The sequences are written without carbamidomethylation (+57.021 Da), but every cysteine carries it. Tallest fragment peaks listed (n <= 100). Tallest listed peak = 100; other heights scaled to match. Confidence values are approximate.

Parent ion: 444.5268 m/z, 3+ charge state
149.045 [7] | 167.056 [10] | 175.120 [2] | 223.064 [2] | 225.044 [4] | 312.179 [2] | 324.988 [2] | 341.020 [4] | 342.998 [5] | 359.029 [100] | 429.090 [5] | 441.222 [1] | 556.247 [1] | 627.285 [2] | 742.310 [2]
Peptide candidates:
* M[Oxidation]SQQVDADEHR, very likely, 90%
Elemental formula: C51H82N18O22S; Calculated monoisotopic mass: 1330.5572 Da; Intensity explained: 6%; Cleavages seen: 6 of 10; Protein match: ESX-1 secretion-associated protein EspD (espD, P9WJD5); Organism: Mycobacterium tuberculosis; Stretches of unproven order: M1-V5
Annotation: 175.120 y1 | 312.179 y2 | 441.222 y3 | 556.247 y4 | 627.285 y5 | 742.310 y6

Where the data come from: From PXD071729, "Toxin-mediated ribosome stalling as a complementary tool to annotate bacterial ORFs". In terms of species, the sample is from Mycobacterium tuberculosis H37Rv. Proteins were cut into peptides with trypsin. Data acquired on Orbitrap Eclipse.